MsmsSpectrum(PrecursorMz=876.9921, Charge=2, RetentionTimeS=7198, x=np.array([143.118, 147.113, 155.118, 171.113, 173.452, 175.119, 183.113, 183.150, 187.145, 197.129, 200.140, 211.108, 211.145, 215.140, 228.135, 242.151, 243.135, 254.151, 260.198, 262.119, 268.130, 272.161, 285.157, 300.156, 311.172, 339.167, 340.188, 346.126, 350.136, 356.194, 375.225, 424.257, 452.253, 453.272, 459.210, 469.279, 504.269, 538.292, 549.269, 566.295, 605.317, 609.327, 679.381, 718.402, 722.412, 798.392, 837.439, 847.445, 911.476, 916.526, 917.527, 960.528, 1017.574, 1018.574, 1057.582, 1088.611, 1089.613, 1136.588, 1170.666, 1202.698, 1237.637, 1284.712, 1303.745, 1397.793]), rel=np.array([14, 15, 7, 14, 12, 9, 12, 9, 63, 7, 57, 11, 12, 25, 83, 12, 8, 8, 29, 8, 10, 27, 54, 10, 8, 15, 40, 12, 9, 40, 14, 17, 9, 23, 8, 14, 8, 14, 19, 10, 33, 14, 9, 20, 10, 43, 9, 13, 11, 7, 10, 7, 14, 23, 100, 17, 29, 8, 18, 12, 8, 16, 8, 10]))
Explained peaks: 143.118 int LG-CO | 147.113 y1 | 171.113 int LG | 183.150 int LP-CO | 187.145 int IT-CO | 197.129 int IT-H2O | 200.140 a2 | 211.108 b2-NH3 | 211.145 int LP | 215.140 int IT | 228.135 b2 | 242.151 int LGA | 243.135 int LE | 260.198 y2 | 268.130 b3-NH3 | 285.157 b3 | 339.167 b4-NH3 | 340.188 int PLE | 346.126 int TED | 356.194 b4 | 375.225 y3 | 452.253 b5-NH3 | 453.272 int LPLE | 459.210 int ITED | 469.279 b5 | 504.269 y4 | 566.295 b6-NH3 | 605.317 y5 | 679.381 b7-NH3 | 718.402 y6 | 847.445 y7 | 960.528 y8 | 1017.574 b10-H2O | 1057.582 y9 | 1170.666 y10 | 1284.712 y11 | 1397.793 y12
Candidate peptides:
1. NLGALNLPLEITEDIK (99%)
Modified residues: none
Chemical formula: C78H133N19O26
Monoisotopic mass: 1751.9669 Da
Matched intensity: 70%
Bond coverage: 14 of 15
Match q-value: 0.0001
Source protein: ATPase, AAA family (spoVK, D5RFJ7)
Species: Fusobacterium nucleatum
Precursor neutral mass: 1751.970 Da
Order not fixed by the main ion series: N1-L2

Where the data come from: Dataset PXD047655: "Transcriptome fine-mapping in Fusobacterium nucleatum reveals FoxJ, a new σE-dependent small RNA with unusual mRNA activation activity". Origin (species): Fusobacterium nucleatum subsp. nucleatum ATCC 23726. The sample: strain: ATCC 23726; material: cells; genome: NZ_CP028109.1. Protease used: trypsin. For these measurements the instrument was Orbitrap Fusion and fragmentation was done by HCD.